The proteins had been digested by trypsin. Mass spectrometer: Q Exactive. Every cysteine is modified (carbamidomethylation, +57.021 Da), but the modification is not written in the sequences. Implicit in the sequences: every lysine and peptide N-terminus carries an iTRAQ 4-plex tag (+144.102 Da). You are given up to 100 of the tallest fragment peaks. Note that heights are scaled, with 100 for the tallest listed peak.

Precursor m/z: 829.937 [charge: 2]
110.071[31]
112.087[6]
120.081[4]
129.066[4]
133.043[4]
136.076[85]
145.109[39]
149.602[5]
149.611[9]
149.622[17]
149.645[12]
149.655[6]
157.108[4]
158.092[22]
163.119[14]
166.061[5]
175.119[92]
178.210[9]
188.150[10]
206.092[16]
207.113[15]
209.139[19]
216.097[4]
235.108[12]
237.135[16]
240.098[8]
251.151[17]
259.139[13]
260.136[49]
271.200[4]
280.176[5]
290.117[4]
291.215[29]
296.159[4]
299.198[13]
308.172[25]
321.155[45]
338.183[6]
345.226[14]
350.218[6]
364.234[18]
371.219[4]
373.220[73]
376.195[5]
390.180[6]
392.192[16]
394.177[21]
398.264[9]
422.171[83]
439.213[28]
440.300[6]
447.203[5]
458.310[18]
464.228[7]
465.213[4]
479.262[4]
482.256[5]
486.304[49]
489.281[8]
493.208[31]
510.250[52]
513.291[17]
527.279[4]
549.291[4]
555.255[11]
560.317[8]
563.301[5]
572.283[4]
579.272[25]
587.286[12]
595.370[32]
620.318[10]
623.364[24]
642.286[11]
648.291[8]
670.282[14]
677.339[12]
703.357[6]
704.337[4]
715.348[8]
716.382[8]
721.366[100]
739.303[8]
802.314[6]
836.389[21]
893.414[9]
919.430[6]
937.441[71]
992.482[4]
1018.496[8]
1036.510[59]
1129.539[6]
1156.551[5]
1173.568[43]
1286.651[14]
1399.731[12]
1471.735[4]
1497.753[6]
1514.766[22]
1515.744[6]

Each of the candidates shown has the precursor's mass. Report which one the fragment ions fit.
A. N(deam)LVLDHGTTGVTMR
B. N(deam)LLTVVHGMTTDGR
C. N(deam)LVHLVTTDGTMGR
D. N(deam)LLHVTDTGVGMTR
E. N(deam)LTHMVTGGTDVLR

N(deam)LLHVTDTGVGMTR, option D.

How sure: 99%
Ions assigned:
imm(H): 110.071
imm(R-NH3): 112.087
tag ion: 145.109
y1-H2O+: 157.108
y1-NH3+: 158.092
y1+: 175.119
int. HV-CO: 209.139
int. HV: 237.135
int. LH: 251.151
y2-NH3+: 259.139
b1+: 260.136
int. GMT: 290.117
int. HVT: 338.183
a2+: 345.226
int. LHV: 350.218
int. LLH: 364.234
b2+: 373.220
y3-NH3+: 390.180
y4-NH3+: 447.203
a3+: 458.310
y4+: 464.228
b3+: 486.304
y10-NH3++: 510.250
y5+: 563.301
y11++: 587.286
a4+: 595.370
y6+: 620.318
b4+: 623.364
y7-H2O+: 703.357
y7-NH3+: 704.337
y7+: 721.366
y8+: 836.389
y9-H2O+: 919.430
y9+: 937.441
y10-H2O+: 1018.496
y10+: 1036.510
y11-NH3+: 1156.551
y11+: 1173.568
y12+: 1286.651
y13+: 1399.731